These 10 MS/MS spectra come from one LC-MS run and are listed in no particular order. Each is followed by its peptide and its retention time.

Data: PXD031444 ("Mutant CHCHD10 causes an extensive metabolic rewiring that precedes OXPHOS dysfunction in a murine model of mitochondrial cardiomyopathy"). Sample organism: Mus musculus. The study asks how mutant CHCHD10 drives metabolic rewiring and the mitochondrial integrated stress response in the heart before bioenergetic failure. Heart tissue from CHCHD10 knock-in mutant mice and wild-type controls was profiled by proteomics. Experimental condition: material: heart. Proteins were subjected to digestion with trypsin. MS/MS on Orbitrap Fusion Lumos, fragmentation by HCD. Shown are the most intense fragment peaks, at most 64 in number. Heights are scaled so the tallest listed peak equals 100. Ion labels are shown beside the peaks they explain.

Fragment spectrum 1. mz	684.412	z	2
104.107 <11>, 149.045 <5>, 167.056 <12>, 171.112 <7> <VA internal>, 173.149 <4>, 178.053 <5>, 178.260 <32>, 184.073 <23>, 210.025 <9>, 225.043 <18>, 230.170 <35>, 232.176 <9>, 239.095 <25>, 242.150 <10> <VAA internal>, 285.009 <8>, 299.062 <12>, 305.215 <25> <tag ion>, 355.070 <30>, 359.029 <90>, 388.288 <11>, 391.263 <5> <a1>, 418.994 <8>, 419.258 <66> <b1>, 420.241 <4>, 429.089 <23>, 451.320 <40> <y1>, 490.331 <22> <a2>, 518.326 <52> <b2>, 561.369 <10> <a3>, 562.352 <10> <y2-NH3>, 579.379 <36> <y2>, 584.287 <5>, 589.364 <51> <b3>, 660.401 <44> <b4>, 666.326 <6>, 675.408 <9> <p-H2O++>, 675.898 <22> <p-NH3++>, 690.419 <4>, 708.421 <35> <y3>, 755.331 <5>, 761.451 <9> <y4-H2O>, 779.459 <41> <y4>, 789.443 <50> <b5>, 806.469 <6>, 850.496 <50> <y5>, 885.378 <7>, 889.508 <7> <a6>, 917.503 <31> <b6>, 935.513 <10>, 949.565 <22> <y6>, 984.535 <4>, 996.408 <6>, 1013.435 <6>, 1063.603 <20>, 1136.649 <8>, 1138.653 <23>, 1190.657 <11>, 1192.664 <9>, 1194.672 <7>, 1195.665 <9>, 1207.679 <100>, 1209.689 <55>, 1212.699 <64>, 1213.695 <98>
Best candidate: [TMTpro]-NVAAEQK[TMTpro] 99%
Retention time: 20.6 min

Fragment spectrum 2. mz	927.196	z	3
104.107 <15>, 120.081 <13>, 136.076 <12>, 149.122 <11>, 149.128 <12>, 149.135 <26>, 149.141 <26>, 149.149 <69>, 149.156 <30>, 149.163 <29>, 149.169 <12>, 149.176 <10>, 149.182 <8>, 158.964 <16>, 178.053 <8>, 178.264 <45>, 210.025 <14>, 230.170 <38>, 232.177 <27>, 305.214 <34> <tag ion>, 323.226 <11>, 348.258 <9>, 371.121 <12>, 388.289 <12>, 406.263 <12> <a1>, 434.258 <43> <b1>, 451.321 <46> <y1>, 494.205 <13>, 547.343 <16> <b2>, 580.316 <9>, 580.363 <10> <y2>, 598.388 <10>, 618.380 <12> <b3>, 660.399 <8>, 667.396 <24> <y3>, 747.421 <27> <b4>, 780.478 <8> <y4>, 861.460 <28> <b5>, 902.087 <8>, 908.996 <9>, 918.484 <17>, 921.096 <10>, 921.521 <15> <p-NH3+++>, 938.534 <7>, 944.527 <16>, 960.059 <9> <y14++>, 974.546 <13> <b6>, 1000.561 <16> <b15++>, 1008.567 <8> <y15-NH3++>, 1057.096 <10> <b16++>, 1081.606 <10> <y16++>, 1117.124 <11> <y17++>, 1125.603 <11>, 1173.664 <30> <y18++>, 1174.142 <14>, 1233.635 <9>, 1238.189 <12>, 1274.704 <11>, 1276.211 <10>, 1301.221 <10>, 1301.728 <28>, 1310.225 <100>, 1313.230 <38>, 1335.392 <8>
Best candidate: [TMTpro]-ELAENINAVTLLREELSEK[TMTpro] 99%
Retention time: 99.4 min

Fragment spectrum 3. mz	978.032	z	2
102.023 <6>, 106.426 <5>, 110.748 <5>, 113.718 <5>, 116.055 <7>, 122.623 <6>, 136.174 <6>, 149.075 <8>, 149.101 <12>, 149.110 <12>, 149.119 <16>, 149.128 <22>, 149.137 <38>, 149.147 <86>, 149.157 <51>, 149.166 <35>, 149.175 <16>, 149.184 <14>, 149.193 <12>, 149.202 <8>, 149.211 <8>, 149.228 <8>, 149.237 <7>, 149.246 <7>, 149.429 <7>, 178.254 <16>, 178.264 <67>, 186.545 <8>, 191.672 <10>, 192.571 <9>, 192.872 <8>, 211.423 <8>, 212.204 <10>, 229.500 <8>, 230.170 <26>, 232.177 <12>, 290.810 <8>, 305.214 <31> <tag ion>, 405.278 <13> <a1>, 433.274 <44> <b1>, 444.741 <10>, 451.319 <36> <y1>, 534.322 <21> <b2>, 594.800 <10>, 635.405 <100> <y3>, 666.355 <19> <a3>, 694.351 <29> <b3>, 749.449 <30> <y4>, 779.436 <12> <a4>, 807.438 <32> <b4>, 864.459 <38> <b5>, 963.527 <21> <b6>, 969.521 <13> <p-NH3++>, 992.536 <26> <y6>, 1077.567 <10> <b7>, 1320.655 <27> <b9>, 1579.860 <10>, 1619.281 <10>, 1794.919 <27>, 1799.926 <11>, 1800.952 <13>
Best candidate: [TMTpro]-QTC[Carbamidomethyl]LGVNENPSK[TMTpro] 99%
Retention time: 35.4 min

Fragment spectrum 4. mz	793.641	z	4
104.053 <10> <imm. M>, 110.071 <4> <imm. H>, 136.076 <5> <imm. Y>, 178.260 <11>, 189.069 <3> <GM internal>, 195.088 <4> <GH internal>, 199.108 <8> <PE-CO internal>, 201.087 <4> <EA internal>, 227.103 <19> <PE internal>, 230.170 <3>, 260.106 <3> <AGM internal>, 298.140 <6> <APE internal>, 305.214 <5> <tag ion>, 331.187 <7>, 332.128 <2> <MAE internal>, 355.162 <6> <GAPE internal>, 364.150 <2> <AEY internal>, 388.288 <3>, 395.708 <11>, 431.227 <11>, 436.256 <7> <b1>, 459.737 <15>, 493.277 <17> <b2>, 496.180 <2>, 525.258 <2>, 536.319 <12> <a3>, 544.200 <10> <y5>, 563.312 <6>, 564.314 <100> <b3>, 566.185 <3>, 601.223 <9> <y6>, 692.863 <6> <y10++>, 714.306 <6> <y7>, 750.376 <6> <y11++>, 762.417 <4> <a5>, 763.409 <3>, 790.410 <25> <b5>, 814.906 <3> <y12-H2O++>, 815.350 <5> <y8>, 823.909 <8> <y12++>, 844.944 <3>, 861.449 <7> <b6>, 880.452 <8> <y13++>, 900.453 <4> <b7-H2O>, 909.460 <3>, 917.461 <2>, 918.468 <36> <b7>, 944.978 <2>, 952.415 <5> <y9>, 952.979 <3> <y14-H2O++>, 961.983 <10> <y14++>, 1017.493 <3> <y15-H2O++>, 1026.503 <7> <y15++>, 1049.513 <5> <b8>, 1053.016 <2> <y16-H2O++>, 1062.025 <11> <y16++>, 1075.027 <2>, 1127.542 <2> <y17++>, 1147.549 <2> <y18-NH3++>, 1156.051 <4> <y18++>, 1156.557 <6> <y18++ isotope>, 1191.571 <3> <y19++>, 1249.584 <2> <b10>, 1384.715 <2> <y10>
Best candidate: [TMTpro]-MGAPEAGMAEYLFDK[TMTpro]HTLGHGDES 99%
Retention time: 77.4 min

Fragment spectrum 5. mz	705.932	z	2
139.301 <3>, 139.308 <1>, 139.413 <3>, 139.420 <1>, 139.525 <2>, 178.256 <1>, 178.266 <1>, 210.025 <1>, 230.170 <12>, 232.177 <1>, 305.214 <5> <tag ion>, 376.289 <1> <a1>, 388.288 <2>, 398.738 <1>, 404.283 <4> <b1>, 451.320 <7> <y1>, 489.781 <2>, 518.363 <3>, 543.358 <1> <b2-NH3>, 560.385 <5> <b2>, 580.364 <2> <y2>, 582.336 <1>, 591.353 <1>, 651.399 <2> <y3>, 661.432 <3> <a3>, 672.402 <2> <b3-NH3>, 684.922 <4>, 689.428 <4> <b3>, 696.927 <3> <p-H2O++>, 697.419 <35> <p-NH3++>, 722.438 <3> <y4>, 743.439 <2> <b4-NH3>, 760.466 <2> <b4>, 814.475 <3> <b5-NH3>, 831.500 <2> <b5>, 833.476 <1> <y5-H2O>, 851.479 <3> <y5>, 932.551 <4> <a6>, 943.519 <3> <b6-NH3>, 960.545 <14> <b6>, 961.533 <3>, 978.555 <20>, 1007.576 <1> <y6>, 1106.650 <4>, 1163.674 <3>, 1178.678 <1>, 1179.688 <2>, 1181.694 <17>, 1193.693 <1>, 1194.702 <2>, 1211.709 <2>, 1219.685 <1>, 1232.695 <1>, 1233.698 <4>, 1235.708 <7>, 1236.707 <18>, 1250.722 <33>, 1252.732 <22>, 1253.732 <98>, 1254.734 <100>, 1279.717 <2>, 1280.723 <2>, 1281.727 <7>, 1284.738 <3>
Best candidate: [TMTpro]-VREAAEK[TMTpro] 99%
Retention time: 16.9 min

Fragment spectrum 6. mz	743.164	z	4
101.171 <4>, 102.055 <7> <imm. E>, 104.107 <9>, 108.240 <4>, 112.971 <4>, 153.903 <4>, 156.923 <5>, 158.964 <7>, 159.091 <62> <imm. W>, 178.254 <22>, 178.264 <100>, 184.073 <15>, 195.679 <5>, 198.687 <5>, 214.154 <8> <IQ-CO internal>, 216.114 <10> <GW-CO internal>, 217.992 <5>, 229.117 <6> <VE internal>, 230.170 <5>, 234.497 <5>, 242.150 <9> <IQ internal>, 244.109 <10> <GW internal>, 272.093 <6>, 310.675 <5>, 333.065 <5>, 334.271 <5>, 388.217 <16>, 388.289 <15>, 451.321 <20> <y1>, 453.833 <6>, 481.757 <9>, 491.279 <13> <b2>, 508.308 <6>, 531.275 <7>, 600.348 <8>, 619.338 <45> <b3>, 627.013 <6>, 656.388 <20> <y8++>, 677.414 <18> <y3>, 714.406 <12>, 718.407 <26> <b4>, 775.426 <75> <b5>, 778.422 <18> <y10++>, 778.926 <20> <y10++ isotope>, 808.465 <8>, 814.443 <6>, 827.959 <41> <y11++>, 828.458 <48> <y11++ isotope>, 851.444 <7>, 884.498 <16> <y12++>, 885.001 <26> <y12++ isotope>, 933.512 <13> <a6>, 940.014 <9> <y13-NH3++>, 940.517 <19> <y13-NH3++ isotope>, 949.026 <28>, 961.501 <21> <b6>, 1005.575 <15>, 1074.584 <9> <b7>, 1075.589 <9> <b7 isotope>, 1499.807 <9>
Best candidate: [TMTpro]-DAQVGWIQIVEDLHERVPEK[TMTpro] 99%
Retention time: 95.4 min

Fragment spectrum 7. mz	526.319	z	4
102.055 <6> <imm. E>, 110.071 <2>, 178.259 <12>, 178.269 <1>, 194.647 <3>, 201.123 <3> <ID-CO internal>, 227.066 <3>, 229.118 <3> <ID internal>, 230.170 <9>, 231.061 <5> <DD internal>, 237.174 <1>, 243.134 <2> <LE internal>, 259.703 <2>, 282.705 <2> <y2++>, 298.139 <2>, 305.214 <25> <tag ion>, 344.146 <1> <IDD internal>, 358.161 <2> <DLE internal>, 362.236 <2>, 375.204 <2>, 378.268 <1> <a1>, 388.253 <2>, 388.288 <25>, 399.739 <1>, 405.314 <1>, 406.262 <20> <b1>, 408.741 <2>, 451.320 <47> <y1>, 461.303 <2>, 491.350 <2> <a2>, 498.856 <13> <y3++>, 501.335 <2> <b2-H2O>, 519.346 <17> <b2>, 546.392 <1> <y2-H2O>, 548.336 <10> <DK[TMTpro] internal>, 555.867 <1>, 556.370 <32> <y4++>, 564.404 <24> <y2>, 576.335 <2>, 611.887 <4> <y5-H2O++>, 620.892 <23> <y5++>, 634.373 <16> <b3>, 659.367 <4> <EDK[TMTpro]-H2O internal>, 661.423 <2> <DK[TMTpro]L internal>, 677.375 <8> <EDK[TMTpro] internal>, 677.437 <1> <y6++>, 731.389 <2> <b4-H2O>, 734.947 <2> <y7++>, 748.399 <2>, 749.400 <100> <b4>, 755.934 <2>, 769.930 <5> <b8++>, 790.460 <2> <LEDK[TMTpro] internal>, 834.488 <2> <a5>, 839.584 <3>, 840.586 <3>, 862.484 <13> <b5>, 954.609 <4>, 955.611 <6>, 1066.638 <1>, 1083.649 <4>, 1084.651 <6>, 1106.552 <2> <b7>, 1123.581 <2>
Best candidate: [TMTpro]-TIDDLEDK[TMTpro]LK[TMTpro] 99%
Retention time: 70.6 min

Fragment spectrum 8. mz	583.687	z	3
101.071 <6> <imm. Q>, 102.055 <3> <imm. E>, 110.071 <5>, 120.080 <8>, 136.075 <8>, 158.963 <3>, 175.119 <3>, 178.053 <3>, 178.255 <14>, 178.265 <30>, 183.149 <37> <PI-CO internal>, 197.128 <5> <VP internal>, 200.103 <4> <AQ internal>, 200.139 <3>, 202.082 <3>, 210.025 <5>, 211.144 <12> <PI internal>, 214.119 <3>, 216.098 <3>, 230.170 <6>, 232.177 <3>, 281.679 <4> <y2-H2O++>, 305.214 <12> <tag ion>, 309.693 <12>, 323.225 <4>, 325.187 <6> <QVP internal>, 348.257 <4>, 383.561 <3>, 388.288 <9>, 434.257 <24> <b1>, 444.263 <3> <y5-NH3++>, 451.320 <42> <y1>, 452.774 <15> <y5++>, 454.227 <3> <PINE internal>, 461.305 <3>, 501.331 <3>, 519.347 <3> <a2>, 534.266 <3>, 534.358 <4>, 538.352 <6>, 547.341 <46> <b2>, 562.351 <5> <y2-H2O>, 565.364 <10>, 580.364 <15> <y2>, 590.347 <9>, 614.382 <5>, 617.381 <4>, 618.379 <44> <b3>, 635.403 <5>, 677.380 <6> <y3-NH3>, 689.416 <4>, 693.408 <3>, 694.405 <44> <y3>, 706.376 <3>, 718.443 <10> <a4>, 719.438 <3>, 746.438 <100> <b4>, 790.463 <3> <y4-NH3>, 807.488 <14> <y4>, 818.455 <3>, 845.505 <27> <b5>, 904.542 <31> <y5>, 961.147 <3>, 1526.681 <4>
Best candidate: [TMTpro]-ELAQVPINEK[TMTpro] 99%
Retention time: 54.6 min

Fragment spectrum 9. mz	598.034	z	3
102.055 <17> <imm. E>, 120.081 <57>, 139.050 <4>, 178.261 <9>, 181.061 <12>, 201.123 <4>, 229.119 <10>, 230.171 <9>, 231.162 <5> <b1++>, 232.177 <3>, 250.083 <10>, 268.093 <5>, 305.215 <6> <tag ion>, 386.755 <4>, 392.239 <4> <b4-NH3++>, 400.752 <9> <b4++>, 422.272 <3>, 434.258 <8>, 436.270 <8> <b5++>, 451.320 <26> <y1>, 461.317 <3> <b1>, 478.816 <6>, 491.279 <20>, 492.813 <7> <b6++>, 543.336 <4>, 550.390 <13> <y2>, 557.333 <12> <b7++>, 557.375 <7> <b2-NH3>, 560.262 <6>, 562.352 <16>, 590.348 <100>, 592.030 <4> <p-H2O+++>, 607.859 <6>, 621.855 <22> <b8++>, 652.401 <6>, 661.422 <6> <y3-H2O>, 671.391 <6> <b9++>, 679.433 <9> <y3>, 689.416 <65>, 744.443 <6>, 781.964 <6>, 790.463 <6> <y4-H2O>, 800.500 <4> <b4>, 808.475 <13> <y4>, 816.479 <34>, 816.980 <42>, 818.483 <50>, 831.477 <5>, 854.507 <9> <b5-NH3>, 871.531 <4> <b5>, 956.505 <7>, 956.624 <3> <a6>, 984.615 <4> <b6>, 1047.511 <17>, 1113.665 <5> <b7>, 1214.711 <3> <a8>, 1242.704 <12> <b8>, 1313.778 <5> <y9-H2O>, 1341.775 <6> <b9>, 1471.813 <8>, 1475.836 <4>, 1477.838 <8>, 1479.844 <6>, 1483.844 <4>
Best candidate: [TMTpro]-RLPEAIEEVK[TMTpro] 99%
Retention time: 54.7 min

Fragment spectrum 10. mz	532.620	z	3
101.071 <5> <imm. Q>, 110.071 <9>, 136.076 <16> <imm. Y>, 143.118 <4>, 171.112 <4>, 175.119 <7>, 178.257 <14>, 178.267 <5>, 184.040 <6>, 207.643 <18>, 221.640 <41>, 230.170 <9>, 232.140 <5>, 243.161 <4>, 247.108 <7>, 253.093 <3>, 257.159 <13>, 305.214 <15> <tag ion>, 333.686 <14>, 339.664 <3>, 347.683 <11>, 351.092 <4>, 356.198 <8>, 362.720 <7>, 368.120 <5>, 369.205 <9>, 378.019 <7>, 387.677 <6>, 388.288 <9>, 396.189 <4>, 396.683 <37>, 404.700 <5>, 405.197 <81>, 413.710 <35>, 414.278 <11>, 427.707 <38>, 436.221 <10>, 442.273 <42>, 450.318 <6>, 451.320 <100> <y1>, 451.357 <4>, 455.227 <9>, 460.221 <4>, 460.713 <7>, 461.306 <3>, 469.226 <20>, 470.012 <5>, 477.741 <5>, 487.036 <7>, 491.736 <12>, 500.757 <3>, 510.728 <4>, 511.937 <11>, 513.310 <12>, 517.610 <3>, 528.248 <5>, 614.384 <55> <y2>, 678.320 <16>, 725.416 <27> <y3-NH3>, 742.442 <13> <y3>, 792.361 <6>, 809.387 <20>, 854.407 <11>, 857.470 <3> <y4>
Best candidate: [TMTpro]-FTADDQYK[TMTpro] 90%
Retention time: 14.6 min